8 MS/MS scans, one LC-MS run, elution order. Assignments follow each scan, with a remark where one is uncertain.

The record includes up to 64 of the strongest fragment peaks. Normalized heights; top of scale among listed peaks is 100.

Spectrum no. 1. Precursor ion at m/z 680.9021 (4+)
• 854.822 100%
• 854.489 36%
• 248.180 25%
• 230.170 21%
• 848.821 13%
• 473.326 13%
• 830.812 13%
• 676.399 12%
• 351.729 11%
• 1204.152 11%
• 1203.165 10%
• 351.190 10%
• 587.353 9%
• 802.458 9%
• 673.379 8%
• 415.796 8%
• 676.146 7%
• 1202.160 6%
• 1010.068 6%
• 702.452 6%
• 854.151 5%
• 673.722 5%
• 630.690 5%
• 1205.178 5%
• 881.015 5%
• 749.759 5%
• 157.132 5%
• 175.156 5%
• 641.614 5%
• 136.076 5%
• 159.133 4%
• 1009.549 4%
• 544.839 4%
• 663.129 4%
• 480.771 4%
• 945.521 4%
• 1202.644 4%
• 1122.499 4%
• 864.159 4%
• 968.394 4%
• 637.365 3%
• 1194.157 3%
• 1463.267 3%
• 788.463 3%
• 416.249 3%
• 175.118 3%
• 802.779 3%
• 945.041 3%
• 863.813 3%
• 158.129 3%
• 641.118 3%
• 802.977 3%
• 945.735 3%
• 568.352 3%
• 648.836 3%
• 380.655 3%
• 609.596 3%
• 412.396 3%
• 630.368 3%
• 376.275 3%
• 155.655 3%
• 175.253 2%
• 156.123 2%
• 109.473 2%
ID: [+229.1629]-K[+229.1629]DEEGQK[+229.1629]EEEK[+229.1629]PK[+229.1629] via the M+1 peak, high, 99%
Molecular formula: C105[13C]20H208N23[15N]5O37 | Bond coverage: 8 of 12 | Precursor neutral mass: 2719.579 Da (M+1 peak) | Order not shown by the fragments: K1-D2, Q6-E8
Peak assignments:
ion	m/z
intact tag	230.170
b(2)(2+)	351.729
y(1)	376.275
y(3)(2+)	415.796
b(3)(2+)	416.249
y(2)	473.326
b(4)(2+)	480.771
y(5)(2+)	544.839
y(8)(3+)	568.352
y(9)(3+)	587.353
y(10)(3+)	630.368
y(11)(3+)	673.379
p-18(4+)	676.146
p-17(4+)	676.399
b(2)	702.452
b(11)(3+)	749.759
y(10)(2+)	945.041

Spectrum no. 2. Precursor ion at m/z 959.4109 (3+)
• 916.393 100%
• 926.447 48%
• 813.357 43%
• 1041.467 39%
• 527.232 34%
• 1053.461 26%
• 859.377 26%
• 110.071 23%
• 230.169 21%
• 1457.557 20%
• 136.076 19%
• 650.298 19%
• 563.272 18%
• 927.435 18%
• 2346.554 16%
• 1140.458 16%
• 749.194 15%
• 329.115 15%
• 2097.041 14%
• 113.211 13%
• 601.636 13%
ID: [+229.1629]-SMDSYLN[+0.9840]QSYGMESHGGGGGGGGGGGNR, fairly high, 90%
Molecular formula: C112[13C]4H175N36[15N]O45S2 | Bond coverage: 8 of 27 | Precursor neutral mass: 2875.211 Da | Order not shown by the fragments: S1-D3, Q8-S14, G17-R28
Peak assignments:
ion	m/z
Imm-H	110.071
Imm-Y	136.076
intact tag	230.169
y(14)(2+)	527.232
b(3)	563.272
b(4)	650.298
b(5)	813.357
y(12)	859.377
y(13)	916.393
b(6)	926.447
b(7)	1041.467
y(14)	1053.461

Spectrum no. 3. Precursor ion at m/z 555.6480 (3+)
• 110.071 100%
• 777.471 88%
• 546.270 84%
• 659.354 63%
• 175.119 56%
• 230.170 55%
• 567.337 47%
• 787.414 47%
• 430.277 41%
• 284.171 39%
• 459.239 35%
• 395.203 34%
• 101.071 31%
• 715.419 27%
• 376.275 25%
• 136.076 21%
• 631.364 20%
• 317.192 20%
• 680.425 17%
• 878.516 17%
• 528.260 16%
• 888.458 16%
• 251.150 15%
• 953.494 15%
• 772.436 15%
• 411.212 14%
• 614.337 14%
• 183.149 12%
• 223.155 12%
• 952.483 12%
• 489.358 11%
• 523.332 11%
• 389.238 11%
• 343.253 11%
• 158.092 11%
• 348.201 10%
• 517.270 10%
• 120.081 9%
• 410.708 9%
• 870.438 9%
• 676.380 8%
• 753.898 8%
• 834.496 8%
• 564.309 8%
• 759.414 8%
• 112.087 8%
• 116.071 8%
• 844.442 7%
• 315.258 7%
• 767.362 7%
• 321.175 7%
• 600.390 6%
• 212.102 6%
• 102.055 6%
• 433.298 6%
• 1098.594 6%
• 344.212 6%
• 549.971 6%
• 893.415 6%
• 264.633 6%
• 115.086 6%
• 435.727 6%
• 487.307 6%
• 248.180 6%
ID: [+229.1629]-NN[+0.9840]SLQTPLHIAAR, fairly high, 95%; [+229.1629]-N[+0.9840]NSLQTPLHIAAR, very low, 5%
The site of the modification is ambiguous.
Molecular formula: C69[13C]4H122N21[15N]O22 | Bond coverage: 11 of 12 | Precursor neutral mass: 1663.922 Da | Order not shown by the fragments: none
Peak assignments for the leading candidate:
ion	m/z
Imm-Q	101.071
Imm-H	110.071
Imm-R-17	112.087
y(1)-17	158.092
y(1)	175.119
internal LH-28	223.155
intact tag	230.170
internal LH	251.150
y(5)(2+)	284.171
y(3)	317.192
b(1)	344.212
internal PLH	348.201
y(7)(2+)	389.238
y(4)	430.277
b(2)	459.239
b(3)-18	528.260
b(3)	546.270
p-17(3+)	549.971
y(5)	567.337
a(4)	631.364
b(4)	659.354
y(6)	680.425
a(5)	759.414
y(7)	777.471
b(5)	787.414
y(8)	878.516
b(6)	888.458
b(8)	1098.594

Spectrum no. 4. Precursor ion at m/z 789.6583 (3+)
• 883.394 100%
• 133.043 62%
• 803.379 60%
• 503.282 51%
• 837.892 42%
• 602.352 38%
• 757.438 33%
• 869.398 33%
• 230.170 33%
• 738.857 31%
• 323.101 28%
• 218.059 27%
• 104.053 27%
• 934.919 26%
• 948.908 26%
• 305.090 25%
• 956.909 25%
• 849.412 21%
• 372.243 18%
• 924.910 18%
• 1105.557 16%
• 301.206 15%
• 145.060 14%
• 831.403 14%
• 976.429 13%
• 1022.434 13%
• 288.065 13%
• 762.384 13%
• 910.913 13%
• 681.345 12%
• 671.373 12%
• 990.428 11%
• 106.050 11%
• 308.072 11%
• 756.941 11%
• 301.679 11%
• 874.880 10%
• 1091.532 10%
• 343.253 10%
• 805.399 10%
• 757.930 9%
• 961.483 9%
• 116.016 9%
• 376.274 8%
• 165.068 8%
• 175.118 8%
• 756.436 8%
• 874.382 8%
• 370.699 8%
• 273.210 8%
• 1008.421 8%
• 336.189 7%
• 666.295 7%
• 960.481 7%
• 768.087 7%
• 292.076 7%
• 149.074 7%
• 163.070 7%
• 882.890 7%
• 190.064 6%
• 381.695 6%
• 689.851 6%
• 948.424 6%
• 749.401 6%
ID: [+229.1629]-AAMVC[+57.0215]SLENRDEC[+57.0215]M[+15.9949]MC[+57.0215]GS via the M+1 peak, medium, 65%; [+229.1629]-AAMVC[+57.0215]SLENRDEC[+57.0215]MM[+15.9949]C[+57.0215]GS via the M+1 peak, very low, 35%
The site of the modification is ambiguous.
Precursor neutral mass: 2365.953 Da (M+1 peak)
Peak assignments for the leading candidate:
ion	m/z
Imm-M	104.053
y(1)	106.050
Imm-C(cam)	133.043
y(2)-18	145.060
y(2)	163.070
internal C[+57.0215]G-28	190.064
internal C[+57.0215]G	218.059
intact tag	230.170
a(1)	273.210
internal MC[+57.0215]	292.076
b(1)	301.206
y(3)-18	305.090
internal C[+57.0215]M[+15.9949]	308.072
y(3)	323.101
b(2)	372.243
b(3)	503.282
b(4)	602.352
b(10)(2+)	681.345
b(11)(2+)	738.857
b(5)	762.384
b(12)(2+)	803.379
b(6)-18	831.403
b(6)	849.412
b(13)-18(2+)	874.382
b(13)-17(2+)	874.880
b(13)(2+)	883.394
b(14)(2+)	956.909
b(15)(2+)	1022.434
b(8)	1091.532

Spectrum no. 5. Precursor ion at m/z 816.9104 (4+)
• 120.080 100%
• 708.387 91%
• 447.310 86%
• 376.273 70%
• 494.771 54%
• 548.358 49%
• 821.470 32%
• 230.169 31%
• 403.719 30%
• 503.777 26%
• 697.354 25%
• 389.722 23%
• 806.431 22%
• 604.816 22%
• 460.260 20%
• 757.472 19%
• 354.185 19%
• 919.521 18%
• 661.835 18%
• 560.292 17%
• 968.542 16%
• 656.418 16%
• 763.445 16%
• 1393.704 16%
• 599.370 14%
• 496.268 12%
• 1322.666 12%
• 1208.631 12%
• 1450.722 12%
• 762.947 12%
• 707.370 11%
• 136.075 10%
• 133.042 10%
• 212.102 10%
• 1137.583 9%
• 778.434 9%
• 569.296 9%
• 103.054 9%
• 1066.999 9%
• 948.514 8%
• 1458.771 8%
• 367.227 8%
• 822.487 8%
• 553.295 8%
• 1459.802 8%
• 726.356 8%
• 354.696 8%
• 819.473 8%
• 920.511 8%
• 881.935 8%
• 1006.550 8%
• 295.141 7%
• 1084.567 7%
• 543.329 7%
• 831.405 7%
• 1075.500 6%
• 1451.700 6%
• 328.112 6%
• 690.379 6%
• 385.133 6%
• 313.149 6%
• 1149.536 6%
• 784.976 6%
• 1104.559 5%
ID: [+229.1629]-HEGPGVLSMANAGPNTN[+0.9840]GSQFFIC[+57.0215]TAK[+229.1629], fairly high, 85%; [+229.1629]-HEGPGVLSMANAGPNTNGSQ[+0.9840]FFIC[+57.0215]TAK[+229.1629], very low, 5%
Molecular formula: C136[13C]8H224N36[15N]2O44S2 | Bond coverage: 21 of 26 | Precursor neutral mass: 3263.612 Da | Order not shown by the fragments: P4-G5, P14-N15, N17-Q20
Peak assignments for the leading candidate:
ion	m/z
Imm-F	120.080
Imm-C(cam)	133.042
internal PN	212.102
intact tag	230.169
internal FF	295.141
internal PNT	313.149
b(5)(2+)	354.185
y(4)(2+)	354.696
b(1)	367.227
y(1)	376.273
b(6)(2+)	403.719
y(2)	447.310
b(7)(2+)	460.260
b(8)-18(2+)	494.771
b(2)	496.268
b(8)(2+)	503.777
y(3)	548.358
b(3)	553.295
b(9)-18(2+)	560.292
b(9)(2+)	569.296
b(10)(2+)	604.816
b(11)(2+)	661.835
y(4)-18	690.379
b(12)(2+)	697.354
b(5)	707.370
y(4)	708.387
a(6)	778.434
b(6)	806.431
y(5)	821.470
b(15)(2+)	831.405
b(16)(2+)	881.935
b(7)	919.521
y(6)	968.542
b(8)	1006.550
b(20)-17(2+)	1066.999
b(20)(2+)	1075.500
b(9)	1137.583
b(10)	1208.631
b(11)	1322.666
b(12)	1393.704
b(13)	1450.722

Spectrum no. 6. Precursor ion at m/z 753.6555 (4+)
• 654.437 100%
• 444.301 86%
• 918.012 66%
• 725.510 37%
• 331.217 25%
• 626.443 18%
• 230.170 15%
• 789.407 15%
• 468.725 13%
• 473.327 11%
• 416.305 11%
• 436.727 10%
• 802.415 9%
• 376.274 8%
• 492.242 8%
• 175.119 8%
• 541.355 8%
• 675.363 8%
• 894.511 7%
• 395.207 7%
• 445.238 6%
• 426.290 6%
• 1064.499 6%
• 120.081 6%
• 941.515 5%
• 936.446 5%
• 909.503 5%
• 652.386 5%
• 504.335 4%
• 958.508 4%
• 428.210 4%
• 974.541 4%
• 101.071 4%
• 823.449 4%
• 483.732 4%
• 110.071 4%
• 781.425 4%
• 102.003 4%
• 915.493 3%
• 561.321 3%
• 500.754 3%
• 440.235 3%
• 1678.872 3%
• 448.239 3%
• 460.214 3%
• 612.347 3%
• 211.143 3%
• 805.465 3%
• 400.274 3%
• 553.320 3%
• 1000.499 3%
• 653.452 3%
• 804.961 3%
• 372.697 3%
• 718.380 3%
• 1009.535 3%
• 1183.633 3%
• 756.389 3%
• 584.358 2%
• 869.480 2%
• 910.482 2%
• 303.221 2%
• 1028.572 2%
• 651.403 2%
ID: [+229.1629]-W[+31.9898]LNNM[+15.9949]QIPEK[+229.1629]LEDLEVIQHR, fairly high, 90%
Molecular formula: C127[13C]8H217N33[15N]2O40S | Bond coverage: 16 of 19 | Precursor neutral mass: 3010.593 Da | Order not shown by the fragments: K10-E12, Q18-H19
Peak assignments:
ion	m/z
Imm-Q	101.071
Imm-H	110.071
y(1)	175.119
intact tag	230.170
y(3)	440.235
b(1)	448.239
y(4)	553.320
b(2)	561.321
internal PEK[+229.1629]	584.358
y(13)(3+)	612.347
y(5)	652.386
b(3)	675.363
y(6)	781.425
b(4)	789.407
y(11)(2+)	804.961
y(11)(2+) 13C	805.465
y(12)(2+)	869.480
y(7)	894.511
y(13)-17(2+)	909.503
y(13)(2+)	918.012
b(5)	936.446
internal PEK[+229.1629]LED	941.515
b(6)-64	1000.499
y(8)	1009.535
b(6)	1064.499

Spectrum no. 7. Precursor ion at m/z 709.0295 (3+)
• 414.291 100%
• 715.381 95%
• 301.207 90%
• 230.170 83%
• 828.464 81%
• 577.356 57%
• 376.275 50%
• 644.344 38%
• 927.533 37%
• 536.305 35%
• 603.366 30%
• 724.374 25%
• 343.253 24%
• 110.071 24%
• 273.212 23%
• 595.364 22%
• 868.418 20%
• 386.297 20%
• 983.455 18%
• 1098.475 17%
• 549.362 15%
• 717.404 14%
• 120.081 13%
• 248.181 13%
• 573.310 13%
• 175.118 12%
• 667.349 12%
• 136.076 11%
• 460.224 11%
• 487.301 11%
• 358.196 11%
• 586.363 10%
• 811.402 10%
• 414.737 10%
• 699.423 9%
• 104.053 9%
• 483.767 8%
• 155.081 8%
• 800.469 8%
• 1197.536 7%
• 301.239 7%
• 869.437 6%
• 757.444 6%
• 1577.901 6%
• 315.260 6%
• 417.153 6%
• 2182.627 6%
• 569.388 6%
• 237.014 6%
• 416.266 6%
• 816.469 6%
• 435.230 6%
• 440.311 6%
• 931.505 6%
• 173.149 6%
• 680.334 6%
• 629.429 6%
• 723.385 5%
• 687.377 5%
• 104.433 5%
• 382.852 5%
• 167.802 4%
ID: [+229.1629]-IPYPGM[+15.9949]SN[+0.9840]SDVMVALQR via the M+1 peak, medium, 80%; [+229.1629]-IPYPGM[+15.9949]SNSDVMVALQR via the M+2 peak, very low, 5%
A deamidated peptide is hard to tell from a heavier isotope of the unmodified one.
Precursor neutral mass: 2124.067 Da (M+1 peak)
Peak assignments for the leading candidate:
ion	m/z
Imm-M	104.053
Imm-Y	136.076
y(1)	175.118
intact tag	230.170
a(1)	315.260
b(1)	343.253
y(3)	416.266
b(2)	440.311
y(4)	487.301
y(5)	586.363
b(3)	603.366
y(6)	717.404
b(5)	757.444
y(7)	816.469
y(8)	931.505

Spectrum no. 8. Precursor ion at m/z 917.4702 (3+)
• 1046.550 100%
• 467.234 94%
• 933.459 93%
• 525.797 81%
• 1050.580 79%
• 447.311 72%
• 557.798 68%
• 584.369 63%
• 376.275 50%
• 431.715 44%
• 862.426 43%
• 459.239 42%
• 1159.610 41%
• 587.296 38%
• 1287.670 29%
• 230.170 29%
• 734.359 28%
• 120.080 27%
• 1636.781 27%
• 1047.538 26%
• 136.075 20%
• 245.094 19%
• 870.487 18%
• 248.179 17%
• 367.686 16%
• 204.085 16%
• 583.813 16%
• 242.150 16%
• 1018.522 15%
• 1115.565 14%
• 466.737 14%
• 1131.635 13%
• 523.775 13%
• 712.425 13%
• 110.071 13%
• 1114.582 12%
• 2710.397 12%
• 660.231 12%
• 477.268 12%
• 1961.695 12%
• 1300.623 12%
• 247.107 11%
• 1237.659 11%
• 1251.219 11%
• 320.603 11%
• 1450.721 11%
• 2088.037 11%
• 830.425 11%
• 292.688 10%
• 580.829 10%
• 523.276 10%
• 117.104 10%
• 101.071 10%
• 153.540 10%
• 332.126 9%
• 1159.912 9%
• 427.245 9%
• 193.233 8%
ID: [+229.1629]-NN[+0.9840]QFQALLQYADPM[+15.9949]SAQHAK[+229.1629], low, 55%; [+229.1629]-N[+0.9840]NQFQALLQYADPM[+15.9949]SAQHAK[+229.1629], low, 40%
The site of the modification is ambiguous.
Precursor neutral mass: 2749.389 Da
Peak assignments for the leading candidate:
ion	m/z
Imm-Q	101.071
Imm-H	110.071
Imm-F	120.080
Imm-Y	136.075
intact tag	230.170
internal LQ	242.150
internal PM[+15.9949]	245.094
y(3)(2+)	292.688
internal PM[+15.9949]S	332.126
y(1)	376.275
y(6)-17(2+)	427.245
y(2)	447.311
b(2)	459.239
y(8)-64(2+)	525.797
y(8)(2+)	557.798
y(3)	584.369
b(3)	587.296
y(4)	712.425
b(4)	734.359
b(5)	862.426
y(6)	870.487
b(6)	933.459
b(7)	1046.550
y(8)-64	1050.580
y(8)	1114.582
a(8)	1131.635
b(8)	1159.610
b(9)	1287.670

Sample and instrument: The biological material was derived from Gallus gallus. Recorded for this sample: strain: specific-pathogen-free chicken; material: bursa of Fabricius; fraction: 5. The protease here was trypsin. Fragmentation was carried out by HCD, with Q Exactive Plus as the instrument.